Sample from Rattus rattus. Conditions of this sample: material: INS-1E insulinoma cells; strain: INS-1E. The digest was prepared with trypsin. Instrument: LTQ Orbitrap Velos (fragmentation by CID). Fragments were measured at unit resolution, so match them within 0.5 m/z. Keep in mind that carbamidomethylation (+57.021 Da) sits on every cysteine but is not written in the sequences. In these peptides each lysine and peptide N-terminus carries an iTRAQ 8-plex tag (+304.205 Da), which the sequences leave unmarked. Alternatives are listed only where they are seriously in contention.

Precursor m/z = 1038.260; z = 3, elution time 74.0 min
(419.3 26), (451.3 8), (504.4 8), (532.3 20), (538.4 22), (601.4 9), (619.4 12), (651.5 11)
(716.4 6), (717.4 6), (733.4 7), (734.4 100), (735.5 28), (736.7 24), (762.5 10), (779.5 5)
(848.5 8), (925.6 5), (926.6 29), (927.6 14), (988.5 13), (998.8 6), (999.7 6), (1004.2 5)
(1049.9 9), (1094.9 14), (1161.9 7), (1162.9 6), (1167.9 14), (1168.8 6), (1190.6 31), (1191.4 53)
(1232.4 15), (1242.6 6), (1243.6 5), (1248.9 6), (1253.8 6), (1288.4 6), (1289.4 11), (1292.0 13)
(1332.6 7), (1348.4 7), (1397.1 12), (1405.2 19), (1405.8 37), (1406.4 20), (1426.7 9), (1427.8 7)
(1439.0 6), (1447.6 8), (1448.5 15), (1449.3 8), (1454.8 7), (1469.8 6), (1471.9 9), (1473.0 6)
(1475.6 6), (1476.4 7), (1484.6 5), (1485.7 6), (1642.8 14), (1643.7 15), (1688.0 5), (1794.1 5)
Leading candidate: NISNGGPAPEAITDKIFQISK, 0.99
PTMs: only the fixed ones | Monoisotopic mass: 3111.7696 Da | Bond coverage: 12 of 20 | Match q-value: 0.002 | Protein: Phosphoglucomutase-1 (Pgm1, P38652) | Position in protein: 132-152 | Precursor neutral mass: 3111.758 Da | Termini: one end was not made by the enzyme
Explained peaks:
m/z 419.3: b1
m/z 451.3: y1
m/z 504.4: a2
m/z 532.3: b2
m/z 538.4: y2
m/z 601.4: b3-H2O or y10³⁺
m/z 619.4: b3
m/z 651.5: y3
m/z 716.4: b4-NH3
m/z 733.4: b4
m/z 762.5: y4-NH3 or a5
m/z 779.5: y4
m/z 926.6: y5
m/z 927.6: y5 iso1
m/z 1049.9: y13²⁺
m/z 1167.9: b17²⁺
m/z 1190.6: y17²⁺
m/z 1288.4: b19²⁺
m/z 1454.8: y7-NH3
m/z 1471.9: y7
m/z 1473.0: y7 iso1
m/z 1688.0: y9